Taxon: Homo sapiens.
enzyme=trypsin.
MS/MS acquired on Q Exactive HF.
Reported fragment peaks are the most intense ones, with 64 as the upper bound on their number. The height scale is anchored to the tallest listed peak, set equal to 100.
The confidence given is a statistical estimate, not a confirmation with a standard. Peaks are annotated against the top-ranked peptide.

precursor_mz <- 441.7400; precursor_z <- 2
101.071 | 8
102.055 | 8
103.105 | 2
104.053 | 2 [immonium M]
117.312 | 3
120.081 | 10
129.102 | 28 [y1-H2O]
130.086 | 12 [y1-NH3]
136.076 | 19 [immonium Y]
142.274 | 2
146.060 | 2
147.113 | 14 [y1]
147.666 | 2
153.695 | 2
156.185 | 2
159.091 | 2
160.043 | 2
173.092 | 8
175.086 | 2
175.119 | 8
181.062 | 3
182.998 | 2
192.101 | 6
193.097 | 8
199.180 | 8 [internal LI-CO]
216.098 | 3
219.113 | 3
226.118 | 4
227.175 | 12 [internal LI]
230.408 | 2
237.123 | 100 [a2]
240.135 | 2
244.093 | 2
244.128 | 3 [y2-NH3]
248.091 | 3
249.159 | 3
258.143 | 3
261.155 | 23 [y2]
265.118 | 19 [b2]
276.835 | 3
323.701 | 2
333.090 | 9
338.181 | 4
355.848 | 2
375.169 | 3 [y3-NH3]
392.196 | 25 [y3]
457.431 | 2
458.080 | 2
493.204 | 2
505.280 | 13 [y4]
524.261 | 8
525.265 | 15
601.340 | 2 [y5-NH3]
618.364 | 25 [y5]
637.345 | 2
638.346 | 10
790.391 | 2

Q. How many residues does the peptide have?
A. It has 7 residues.

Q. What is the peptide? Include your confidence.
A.
  TYLIMNK (prob. 0.99)

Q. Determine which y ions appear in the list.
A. y1, y2, y3, y4 and y5.

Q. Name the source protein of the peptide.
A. Complement C3 (C3, P01024), residues 491 to 497.

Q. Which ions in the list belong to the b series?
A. b2.

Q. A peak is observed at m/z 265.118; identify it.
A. m/z 265.118 = b2; the first 2 residues (TY), charge 1+.